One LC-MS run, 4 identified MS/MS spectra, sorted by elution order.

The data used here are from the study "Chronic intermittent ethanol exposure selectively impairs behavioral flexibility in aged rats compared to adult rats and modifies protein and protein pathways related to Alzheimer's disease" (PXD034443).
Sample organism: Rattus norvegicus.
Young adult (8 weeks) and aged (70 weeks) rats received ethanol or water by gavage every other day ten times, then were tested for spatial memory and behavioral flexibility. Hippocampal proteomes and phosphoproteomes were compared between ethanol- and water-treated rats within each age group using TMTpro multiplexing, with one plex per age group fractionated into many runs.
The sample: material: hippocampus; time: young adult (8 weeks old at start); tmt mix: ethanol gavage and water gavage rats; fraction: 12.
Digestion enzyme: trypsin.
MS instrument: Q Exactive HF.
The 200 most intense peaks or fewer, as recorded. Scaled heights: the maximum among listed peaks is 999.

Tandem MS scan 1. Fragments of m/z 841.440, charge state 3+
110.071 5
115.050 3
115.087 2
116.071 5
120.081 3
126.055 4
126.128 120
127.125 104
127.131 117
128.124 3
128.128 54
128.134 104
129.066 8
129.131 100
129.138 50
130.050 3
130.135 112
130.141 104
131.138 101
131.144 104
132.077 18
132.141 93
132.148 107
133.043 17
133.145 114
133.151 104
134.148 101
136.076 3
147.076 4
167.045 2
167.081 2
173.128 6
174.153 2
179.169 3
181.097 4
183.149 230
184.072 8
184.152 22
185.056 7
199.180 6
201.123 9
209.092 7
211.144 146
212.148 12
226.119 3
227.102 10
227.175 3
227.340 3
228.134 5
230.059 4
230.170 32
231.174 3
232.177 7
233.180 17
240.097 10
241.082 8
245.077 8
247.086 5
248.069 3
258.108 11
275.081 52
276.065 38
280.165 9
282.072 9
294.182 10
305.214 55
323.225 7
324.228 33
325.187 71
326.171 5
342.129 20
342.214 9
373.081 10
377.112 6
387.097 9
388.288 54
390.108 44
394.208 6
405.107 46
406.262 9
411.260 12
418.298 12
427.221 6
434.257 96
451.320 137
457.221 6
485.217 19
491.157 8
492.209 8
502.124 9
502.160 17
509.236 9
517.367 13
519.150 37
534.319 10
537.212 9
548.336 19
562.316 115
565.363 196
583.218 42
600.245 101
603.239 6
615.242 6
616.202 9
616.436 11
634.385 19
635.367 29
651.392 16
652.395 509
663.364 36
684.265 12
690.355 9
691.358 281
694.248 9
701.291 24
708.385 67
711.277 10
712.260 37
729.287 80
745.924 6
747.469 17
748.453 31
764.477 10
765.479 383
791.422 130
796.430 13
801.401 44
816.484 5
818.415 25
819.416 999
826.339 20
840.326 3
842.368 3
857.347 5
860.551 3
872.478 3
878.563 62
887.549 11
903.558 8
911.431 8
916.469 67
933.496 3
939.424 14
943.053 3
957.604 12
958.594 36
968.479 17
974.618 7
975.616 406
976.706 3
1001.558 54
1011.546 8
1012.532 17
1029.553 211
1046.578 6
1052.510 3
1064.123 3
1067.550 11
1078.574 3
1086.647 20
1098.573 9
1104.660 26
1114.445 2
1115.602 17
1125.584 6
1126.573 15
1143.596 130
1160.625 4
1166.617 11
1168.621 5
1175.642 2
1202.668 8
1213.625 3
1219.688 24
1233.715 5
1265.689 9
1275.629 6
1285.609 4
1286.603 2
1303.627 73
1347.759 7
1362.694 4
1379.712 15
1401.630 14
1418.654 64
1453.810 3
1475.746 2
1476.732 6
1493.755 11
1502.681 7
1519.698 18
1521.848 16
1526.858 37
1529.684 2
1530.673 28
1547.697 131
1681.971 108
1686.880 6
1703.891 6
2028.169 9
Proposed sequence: [TMTpro]-EQEQPLNC[Carbamidomethyl]DEPILSNK[TMTpro]
Certainty: 99%
Theoretical neutral mass: 2521.2979 Da | Explained intensity: 88% | Taxon: Rattus norvegicus
Ions assigned: {"126.128": "tag reporter", "127.125": "tag reporter", "127.131": "tag reporter", "128.124": "tag reporter", "128.128": "tag reporter", "128.134": "tag reporter", "129.131": "tag reporter", "129.138": "tag reporter", "130.135": "tag reporter", "130.141": "tag reporter", "131.138": "tag reporter", "131.144": "tag reporter", "132.141": "tag reporter", "132.148": "tag reporter", "133.043": "imm(C(cam))", "133.145": "tag reporter", "133.151": "tag reporter", "134.148": "tag reporter", "173.128": "int(LS-CO)", "183.149": "int(PL-CO)", "184.152": "int(PL-CO) isotope", "199.180": "int(IL-CO)", "201.123": "int(LS)", "209.092": "int(EP-H2O)", "211.144": "int(PL)", "212.148": "int(PL) isotope", "226.119": "int(QP)", "227.102": "int(EP)", "227.175": "int(IL)", "228.134": "int(LN)", "240.097": "int(QE-H2O)", "245.077": "int(DE)", "247.086": "int(NC[Carbamidomethyl]-CO)", "248.069": "int(C[Carbamidomethyl]D-CO)", "258.108": "int(QE)", "275.081": "int(NC[Carbamidomethyl])", "276.065": "int(C[Carbamidomethyl]D)", "305.214": "intact tag", "324.228": "int(PIL)", "325.187": "int(PLN)", "342.129": "int(DEP)", "387.097": "int(C[Carbamidomethyl]DE-H2O)", "390.108": "int(NC[Carbamidomethyl]D)", "405.107": "int(C[Carbamidomethyl]DE)", "406.262": "a1", "411.260": "int(PILS)", "434.257": "b1", "451.320": "y1", "485.217": "int(PLNC[Carbamidomethyl])", "502.160": "int(C[Carbamidomethyl]DEP)", "519.150": "int(NC[Carbamidomethyl]DE)", "534.319": "a2", "548.336": "y2-NH3", "562.316": "b2", "565.363": "y2", "600.245": "int(PLNC[Carbamidomethyl]D)", "634.385": "y3-H2O", "635.367": "y3-NH3", "652.395": "y3", "663.364": "a3", "690.355": "y9^2", "691.358": "b3", "729.287": "int(PLNC[Carbamidomethyl]DE)", "747.469": "y4-H2O", "748.453": "y4-NH3", "765.479": "y4", "791.422": "a4", "801.401": "b4-H2O", "819.416": "b4", "860.551": "y5-H2O", "878.563": "y5", "916.469": "b5", "957.604": "y6-H2O", "958.594": "y6-NH3", "975.616": "y6", "1001.558": "a6", "1011.546": "b6-H2O", "1012.532": "b6-NH3", "1029.553": "b6", "1086.647": "y7-H2O", "1104.660": "y7", "1115.602": "a7", "1125.584": "b7-H2O", "1126.573": "b7-NH3", "1143.596": "b7", "1202.668": "y8-NH3", "1219.688": "y8", "1275.629": "a8", "1285.609": "b8-H2O", "1286.603": "b8-H2O isotope", "1303.627": "b8", "1362.694": "y9-NH3", "1379.712": "y9", "1401.630": "b9-NH3", "1418.654": "b9", "1475.746": "y10-H2O", "1476.732": "y10-NH3", "1493.755": "y10", "1519.698": "a10", "1529.684": "b10-H2O", "1530.673": "b10-NH3", "1547.697": "b10", "1686.880": "y12-NH3", "1703.891": "y12"}

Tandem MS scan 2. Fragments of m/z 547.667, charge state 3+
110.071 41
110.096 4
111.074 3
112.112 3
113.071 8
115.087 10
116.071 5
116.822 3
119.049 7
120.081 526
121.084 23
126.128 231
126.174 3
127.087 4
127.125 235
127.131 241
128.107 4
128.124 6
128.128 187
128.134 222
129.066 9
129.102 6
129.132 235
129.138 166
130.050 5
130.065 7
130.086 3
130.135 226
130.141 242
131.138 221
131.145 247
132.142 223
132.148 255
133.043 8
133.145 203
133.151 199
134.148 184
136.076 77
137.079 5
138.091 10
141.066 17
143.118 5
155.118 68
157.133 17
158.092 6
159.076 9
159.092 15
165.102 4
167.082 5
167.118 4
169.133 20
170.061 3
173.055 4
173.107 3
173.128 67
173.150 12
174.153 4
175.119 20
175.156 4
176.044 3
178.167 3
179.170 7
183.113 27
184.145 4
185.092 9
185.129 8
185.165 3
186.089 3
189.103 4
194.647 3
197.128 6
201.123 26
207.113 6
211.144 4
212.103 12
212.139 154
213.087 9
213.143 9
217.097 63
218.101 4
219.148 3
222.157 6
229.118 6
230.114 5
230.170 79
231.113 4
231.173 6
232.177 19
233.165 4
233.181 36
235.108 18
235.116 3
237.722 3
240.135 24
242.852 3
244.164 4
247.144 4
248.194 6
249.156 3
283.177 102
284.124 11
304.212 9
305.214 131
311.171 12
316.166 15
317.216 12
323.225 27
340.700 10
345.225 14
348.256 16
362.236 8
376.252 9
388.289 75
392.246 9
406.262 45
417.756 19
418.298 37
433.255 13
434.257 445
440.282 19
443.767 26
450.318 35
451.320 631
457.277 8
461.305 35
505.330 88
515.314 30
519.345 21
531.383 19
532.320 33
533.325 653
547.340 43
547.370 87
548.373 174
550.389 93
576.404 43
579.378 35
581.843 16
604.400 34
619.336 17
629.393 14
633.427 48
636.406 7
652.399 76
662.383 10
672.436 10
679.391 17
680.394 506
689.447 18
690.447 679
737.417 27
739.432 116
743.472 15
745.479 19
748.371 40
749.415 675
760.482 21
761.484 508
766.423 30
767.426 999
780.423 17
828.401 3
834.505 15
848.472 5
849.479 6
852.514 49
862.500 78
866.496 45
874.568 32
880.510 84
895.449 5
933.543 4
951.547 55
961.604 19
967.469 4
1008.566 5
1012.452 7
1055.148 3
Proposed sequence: [TMTpro]-EVFSIAGT[Dehydrated]VK[TMTpro]
Certainty: 90%
Theoretical neutral mass: 1639.9794 Da | Explained intensity: 84%
Ions assigned: {"113.071": "int(GT[Dehydrated]-CO)", "120.081": "imm(F)", "121.084": "imm(F) isotope", "126.128": "tag reporter", "127.125": "tag reporter", "127.131": "tag reporter", "128.124": "tag reporter", "128.128": "tag reporter", "128.134": "tag reporter", "129.066": "int(AG)", "129.132": "tag reporter", "129.138": "tag reporter", "130.135": "tag reporter", "130.141": "tag reporter", "131.138": "tag reporter", "131.145": "tag reporter", "132.142": "tag reporter", "132.148": "tag reporter", "133.145": "tag reporter", "133.151": "tag reporter", "134.148": "tag reporter", "141.066": "int(GT[Dehydrated])", "155.118": "int(T[Dehydrated]V-CO)", "157.133": "int(IA-CO)", "165.102": "int(T[Dehydrated]V-H2O)", "173.128": "int(SI-CO)", "183.113": "int(T[Dehydrated]V)", "185.129": "int(IA)", "201.123": "int(SI)", "207.113": "int(FS-CO)", "212.103": "int(AGT[Dehydrated])", "217.097": "int(FS-H2O)", "218.101": "int(FS-H2O) isotope", "219.148": "int(VF-CO)", "235.108": "int(FS)", "240.135": "int(GT[Dehydrated]V)", "247.144": "int(VF)", "305.214": "intact tag", "311.171": "int(AGT[Dehydrated]V)", "317.216": "y3^2", "406.262": "a1", "434.257": "b1", "451.320": "y1", "505.330": "a2", "515.314": "b2-H2O", "533.325": "b2", "550.389": "y2", "633.427": "y3", "652.399": "a3", "662.383": "b3-H2O", "672.436": "y4-H2O", "680.394": "b3", "690.447": "y4", "739.432": "a4", "743.472": "y5-H2O", "749.415": "b4-H2O", "761.484": "y5", "767.426": "b4", "852.514": "a5", "862.500": "b5-H2O", "874.568": "y6", "880.510": "b5", "933.543": "b6-H2O", "951.547": "b6", "961.604": "y7", "1008.566": "b7"}

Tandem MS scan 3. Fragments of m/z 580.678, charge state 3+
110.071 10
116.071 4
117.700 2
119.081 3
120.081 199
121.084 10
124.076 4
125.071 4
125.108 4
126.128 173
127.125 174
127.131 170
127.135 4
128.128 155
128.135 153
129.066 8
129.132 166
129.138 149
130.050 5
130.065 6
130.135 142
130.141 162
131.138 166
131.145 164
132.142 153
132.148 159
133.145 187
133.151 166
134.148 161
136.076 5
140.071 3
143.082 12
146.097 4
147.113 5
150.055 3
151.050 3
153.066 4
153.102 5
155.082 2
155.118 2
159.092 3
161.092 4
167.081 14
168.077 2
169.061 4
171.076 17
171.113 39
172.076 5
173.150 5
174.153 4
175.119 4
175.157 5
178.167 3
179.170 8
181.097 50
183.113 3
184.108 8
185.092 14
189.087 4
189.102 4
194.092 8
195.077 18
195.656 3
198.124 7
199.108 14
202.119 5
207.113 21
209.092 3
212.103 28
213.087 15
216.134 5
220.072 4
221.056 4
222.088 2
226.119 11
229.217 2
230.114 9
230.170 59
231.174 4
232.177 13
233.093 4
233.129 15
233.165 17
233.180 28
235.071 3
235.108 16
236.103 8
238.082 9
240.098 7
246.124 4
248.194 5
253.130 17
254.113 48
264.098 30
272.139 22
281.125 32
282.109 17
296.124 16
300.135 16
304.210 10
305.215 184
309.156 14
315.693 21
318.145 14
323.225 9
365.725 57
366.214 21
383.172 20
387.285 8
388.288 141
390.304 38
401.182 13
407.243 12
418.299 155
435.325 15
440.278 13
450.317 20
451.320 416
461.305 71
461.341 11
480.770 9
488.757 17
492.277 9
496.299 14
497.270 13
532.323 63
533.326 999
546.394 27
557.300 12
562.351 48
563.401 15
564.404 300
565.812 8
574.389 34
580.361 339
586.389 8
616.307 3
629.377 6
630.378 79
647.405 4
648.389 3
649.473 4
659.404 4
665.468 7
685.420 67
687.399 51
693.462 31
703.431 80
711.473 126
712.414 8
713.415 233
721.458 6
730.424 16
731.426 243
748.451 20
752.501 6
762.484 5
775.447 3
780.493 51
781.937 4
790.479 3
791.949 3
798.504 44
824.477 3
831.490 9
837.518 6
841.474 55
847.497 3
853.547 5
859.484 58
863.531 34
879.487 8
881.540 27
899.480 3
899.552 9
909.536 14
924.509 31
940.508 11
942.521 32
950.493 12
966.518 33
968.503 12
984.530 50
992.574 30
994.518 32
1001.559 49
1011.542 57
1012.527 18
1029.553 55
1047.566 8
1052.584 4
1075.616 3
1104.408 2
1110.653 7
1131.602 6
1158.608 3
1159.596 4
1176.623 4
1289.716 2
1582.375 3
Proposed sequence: [TMTpro]-LDPTQT[Dehydrated]SFLK[TMTpro]
Certainty: 90%
Theoretical neutral mass: 1739.0115 Da | Explained intensity: 76% | Taxon: Rattus norvegicus
Ions assigned: {"120.081": "imm(F)", "121.084": "imm(F) isotope", "126.128": "tag reporter", "127.125": "tag reporter", "127.131": "tag reporter", "127.135": "tag reporter", "128.128": "tag reporter", "128.135": "tag reporter", "129.132": "tag reporter", "129.138": "tag reporter", "130.135": "tag reporter", "130.141": "tag reporter", "131.138": "tag reporter", "131.145": "tag reporter", "132.142": "tag reporter", "132.148": "tag reporter", "133.145": "tag reporter", "133.151": "tag reporter", "134.148": "tag reporter", "143.082": "int(T[Dehydrated]S-CO)", "153.066": "int(T[Dehydrated]S-H2O)", "171.076": "int(T[Dehydrated]S)", "171.113": "int(PT-CO)", "181.097": "int(PT-H2O)", "184.108": "int(QT[Dehydrated]-CO)", "185.092": "int(DP-CO)", "194.092": "int(QT[Dehydrated]-H2O)", "199.108": "int(PT)", "202.119": "int(TQ-CO)", "207.113": "int(SF-CO)", "212.103": "int(QT[Dehydrated])", "213.087": "int(DP)", "230.114": "int(TQ)", "235.108": "int(SF)", "300.135": "int(T[Dehydrated]SF-H2O)", "305.215": "intact tag", "318.145": "int(T[Dehydrated]SF)", "390.304": "a1", "418.299": "b1", "451.320": "y1", "496.299": "y6-H2O^2", "533.326": "b2", "546.394": "y2-H2O", "564.404": "y2", "630.378": "b3", "693.462": "y3-H2O", "703.431": "a4", "711.473": "y3", "713.415": "b4-H2O", "731.426": "b4", "780.493": "y4-H2O", "798.504": "y4", "831.490": "a5", "841.474": "b5-H2O", "859.484": "b5", "863.531": "y5-H2O", "881.540": "y5", "924.509": "b6-H2O", "942.521": "b6", "992.574": "y6-NH3", "1001.559": "a7", "1011.542": "b7-H2O", "1012.527": "b7-NH3", "1029.553": "b7", "1110.653": "y7", "1158.608": "b8-H2O", "1159.596": "b8-NH3", "1176.623": "b8", "1289.716": "b9"}

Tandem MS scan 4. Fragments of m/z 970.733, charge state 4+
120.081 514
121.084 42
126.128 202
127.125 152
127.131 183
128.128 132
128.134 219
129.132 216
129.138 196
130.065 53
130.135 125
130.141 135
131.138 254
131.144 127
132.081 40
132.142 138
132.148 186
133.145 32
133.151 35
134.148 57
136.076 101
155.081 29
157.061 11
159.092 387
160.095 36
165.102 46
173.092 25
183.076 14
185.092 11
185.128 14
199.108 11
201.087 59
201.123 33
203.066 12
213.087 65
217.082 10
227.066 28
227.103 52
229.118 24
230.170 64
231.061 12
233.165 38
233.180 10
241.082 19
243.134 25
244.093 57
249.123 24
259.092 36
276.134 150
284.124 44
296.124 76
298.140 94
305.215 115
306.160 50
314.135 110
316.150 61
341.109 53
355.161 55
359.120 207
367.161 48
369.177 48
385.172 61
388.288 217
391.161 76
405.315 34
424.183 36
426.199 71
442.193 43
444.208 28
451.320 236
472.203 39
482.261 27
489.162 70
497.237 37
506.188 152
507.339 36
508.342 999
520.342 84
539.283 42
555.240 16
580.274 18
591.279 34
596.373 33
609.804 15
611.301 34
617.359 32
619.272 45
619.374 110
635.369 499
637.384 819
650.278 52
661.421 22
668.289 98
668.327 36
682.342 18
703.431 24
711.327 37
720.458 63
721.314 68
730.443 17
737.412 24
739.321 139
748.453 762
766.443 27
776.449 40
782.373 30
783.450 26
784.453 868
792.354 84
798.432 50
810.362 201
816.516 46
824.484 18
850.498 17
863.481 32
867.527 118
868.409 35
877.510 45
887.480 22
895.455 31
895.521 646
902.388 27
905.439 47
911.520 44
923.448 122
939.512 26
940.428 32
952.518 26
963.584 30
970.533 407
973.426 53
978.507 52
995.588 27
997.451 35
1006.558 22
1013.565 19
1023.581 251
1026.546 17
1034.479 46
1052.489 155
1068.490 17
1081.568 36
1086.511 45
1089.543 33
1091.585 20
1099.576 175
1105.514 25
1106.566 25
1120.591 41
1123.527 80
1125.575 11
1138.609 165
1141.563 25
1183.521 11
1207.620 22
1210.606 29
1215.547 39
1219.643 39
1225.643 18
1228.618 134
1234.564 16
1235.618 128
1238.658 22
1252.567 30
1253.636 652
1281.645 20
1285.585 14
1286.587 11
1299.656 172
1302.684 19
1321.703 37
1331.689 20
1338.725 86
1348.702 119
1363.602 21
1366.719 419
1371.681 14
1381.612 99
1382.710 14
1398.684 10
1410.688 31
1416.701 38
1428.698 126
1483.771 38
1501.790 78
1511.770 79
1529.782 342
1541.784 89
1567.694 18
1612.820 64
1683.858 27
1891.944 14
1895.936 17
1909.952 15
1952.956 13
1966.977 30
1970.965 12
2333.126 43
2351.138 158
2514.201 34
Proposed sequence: K[TMTpro]SDLFQDDLYPDTAGPEAALEAEEWFEGK[TMTpro]
Certainty: 99%
Theoretical neutral mass: 3878.9024 Da | Explained intensity: 77% | Taxon: Rattus norvegicus
Ions assigned: {"120.081": "imm(F)", "121.084": "imm(F) isotope", "126.128": "tag reporter", "127.125": "tag reporter", "127.131": "tag reporter", "128.128": "tag reporter", "128.134": "tag reporter", "129.132": "tag reporter", "129.138": "tag reporter", "130.135": "tag reporter", "130.141": "tag reporter", "131.138": "tag reporter", "131.144": "tag reporter", "132.142": "tag reporter", "132.148": "tag reporter", "133.145": "tag reporter", "133.151": "tag reporter", "134.148": "tag reporter", "136.076": "imm(Y)", "155.081": "int(GP)", "159.092": "imm(W)", "160.095": "imm(W) isotope", "173.092": "int(TA)", "183.076": "int(EA-H2O)", "185.092": "int(PD-CO)", "185.128": "int(AL)", "199.108": "int(PE-CO)", "201.087": "int(EA)", "201.123": "int(DL-CO)", "203.066": "int(SD)", "213.087": "int(PD)", "217.082": "int(DT)", "227.103": "int(PE)", "229.118": "int(DL)", "231.061": "int(DD)", "241.082": "int(EE-H2O)", "243.134": "int(LE)", "244.093": "int(QD)", "259.092": "int(EE)", "276.134": "int(FQ)", "284.124": "int(GPE)", "296.124": "int(PDT-H2O)", "298.140": "int(PEA)", "305.215": "intact tag", "314.135": "int(PDT)", "316.150": "int(SDL)", "355.161": "int(AGPE)", "359.120": "int(QDD)", "369.177": "int(PEAA)", "385.172": "int(PDTA)", "391.161": "int(FQD)", "405.315": "a1", "442.193": "int(PDTAG)", "451.320": "y1", "472.203": "int(QDDL)", "482.261": "int(PEAAL)", "506.188": "int(FQDD)", "508.342": "y2", "520.342": "b2", "611.301": "int(PEAALE)", "617.359": "b3-H2O", "619.374": "y3-H2O", "635.369": "b3", "637.384": "y3", "720.458": "a4", "730.443": "b4-H2O", "748.453": "b4", "766.443": "y4-H2O", "784.453": "y4", "867.527": "a5", "877.510": "b5-H2O", "895.521": "b5", "952.518": "y5-H2O", "995.588": "a6", "1006.558": "b6-NH3", "1023.581": "b6", "1081.568": "y6-H2O", "1099.576": "y6", "1120.591": "b7-H2O", "1138.609": "b7", "1210.606": "y7-H2O", "1225.643": "a8", "1228.618": "y7", "1235.618": "b8-H2O", "1253.636": "b8", "1281.645": "y8-H2O", "1299.656": "y8", "1338.725": "a9", "1348.702": "b9-H2O", "1366.719": "b9", "1410.688": "y9-H2O", "1428.698": "y9", "1501.790": "a10", "1511.770": "b10-H2O", "1529.782": "b10", "1541.784": "y10", "1612.820": "y11", "1683.858": "y12", "1891.944": "y14-H2O", "1895.936": "b14-H2O", "1909.952": "y14", "1952.956": "b15-H2O", "1966.977": "y15", "1970.965": "b15", "2333.126": "y19-H2O", "2351.138": "y19", "2514.201": "y20"}